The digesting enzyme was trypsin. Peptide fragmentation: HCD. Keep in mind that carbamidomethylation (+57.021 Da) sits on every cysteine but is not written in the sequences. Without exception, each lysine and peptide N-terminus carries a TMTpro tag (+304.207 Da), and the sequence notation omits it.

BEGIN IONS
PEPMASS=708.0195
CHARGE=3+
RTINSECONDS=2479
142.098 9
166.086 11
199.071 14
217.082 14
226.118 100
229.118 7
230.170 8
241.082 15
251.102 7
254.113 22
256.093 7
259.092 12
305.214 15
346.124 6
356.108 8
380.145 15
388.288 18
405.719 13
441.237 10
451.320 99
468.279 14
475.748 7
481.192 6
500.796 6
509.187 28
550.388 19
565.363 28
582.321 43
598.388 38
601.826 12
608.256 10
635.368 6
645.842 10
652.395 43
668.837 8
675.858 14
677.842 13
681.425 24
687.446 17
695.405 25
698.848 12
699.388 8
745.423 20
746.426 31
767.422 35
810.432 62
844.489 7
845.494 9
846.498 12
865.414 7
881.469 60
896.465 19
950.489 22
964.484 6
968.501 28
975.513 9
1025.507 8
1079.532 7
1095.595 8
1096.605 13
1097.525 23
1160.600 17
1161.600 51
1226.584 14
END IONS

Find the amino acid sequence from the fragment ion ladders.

The precursor at m/z 708.0195 with charge 3+ has a neutral mass of 2121.037 Da.

Series: y; read from: C-terminus; start: water plus a proton (19.018):
y1 451.320: +432.302 = K(+304.21)
y2 565.363: +114.043 = N
y3 652.395: +87.032 = S
y4 767.422: +115.027 = D
y5 896.465: +129.043 = E
y6 1025.507: +129.042 = E
Step from the last y ion to MH+: 1096.54 = an open gap

b series, read from the N-terminus, starting from a proton (1.007):
b1 468.279: +467.272 = Y with the terminal +304.21
b2 582.321: +114.042 = N
b3 695.405: +113.084 = L/I
b4 810.432: +115.027 = D
b5 881.469: +71.037 = A
b6 968.501: +87.032 = S
b8 1226.584: +258.083 = possibly E + E

The complement of y 1025.507 lies 129.04 from b 968.501: E

The peptide matched here is YNLDASEEEDSNK; its mass is calculated as 2121.036 Da. The steps do not tell L from I, so the letters chosen there are not shown by the ladders.

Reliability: confident, 99%
Interpreted peaks: 451.32 [y1]; 565.36 [y2]; 652.40 [y3]; 767.42 [y4]; 896.47 [y5]; 1025.51 [y6]; 468.28 [b1]; 582.32 [b2]; 695.41 [b3]; 810.43 [b4]; 881.47 [b5]; 968.50 [b6]; 1226.58 [b8]; 635.37 [y3-17]; 950.49 [b6-18]; 1079.53 [b7-18]; 199.07 [int(SE-18)]; 217.08 [int(SE)]; 229.12 [int(LD)]; 241.08 [int(EE-18)]; 259.09 [int(EE)]; 346.12 [int(SEE)]; 305.21 [cleaved tag]